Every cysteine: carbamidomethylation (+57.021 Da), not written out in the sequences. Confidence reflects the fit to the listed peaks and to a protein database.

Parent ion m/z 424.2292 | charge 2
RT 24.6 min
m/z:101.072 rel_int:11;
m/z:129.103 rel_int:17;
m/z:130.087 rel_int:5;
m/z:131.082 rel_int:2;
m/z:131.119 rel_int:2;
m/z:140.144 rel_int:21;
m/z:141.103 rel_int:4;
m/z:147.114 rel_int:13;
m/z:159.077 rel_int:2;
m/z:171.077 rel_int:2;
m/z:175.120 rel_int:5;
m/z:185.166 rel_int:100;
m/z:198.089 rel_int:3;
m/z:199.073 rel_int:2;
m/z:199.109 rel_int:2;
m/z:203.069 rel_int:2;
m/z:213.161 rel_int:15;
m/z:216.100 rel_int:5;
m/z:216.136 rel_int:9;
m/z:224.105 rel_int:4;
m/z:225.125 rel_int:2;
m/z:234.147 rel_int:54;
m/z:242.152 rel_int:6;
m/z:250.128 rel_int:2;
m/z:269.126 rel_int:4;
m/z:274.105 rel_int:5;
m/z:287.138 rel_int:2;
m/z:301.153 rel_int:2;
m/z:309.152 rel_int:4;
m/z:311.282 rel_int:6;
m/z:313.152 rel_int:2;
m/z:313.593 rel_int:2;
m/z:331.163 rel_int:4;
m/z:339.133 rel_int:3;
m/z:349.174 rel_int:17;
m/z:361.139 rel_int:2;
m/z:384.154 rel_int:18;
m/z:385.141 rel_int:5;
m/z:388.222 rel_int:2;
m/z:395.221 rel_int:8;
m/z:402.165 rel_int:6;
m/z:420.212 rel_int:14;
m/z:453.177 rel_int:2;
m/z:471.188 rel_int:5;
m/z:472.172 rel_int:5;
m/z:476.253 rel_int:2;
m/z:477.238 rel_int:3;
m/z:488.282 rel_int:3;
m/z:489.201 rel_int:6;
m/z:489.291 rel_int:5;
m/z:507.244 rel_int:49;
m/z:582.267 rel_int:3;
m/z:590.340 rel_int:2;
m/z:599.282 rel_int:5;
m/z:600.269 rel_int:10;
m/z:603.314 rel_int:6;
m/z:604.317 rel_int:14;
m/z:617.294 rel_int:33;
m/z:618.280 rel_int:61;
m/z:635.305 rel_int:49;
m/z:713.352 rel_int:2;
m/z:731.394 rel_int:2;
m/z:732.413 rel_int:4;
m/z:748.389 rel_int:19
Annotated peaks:
101.07  Q immonium
129.10  y1-H2O
130.09  y1-NH3
131.08  SA-CO internal
147.11  y1
159.08  SA internal
185.17  a2
198.09  QS-H2O internal
203.07  DS internal
213.16  b2
216.10  QS internal
216.14  y2-H2O
234.15  y2
242.15  IQ internal
269.13  QSA-H2O internal
274.11  SAD internal
287.14  QSA internal
309.15  y6-H2O 2+
331.16  y3-H2O
349.17  y3
361.14  SADS internal
402.17  QSAD internal
420.21  y4
507.24  y5
617.29  y6-H2O
618.28  y6-NH3
635.31  y6
748.39  y7
Proposed peptide: VIQSADSK
Posterior probability: 99%
Modified residues: none | Formula: C35H62N10O14 | Bond coverage: 7 of 7 | Source protein: Importin-5 (IPO5, O00410) | Observed mass: 846.444 Da | Residues the ladder does not order: none

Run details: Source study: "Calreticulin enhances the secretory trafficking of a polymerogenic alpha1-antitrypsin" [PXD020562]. Derived from Homo sapiens. Protease: trypsin. Fragmentation mode: HCD.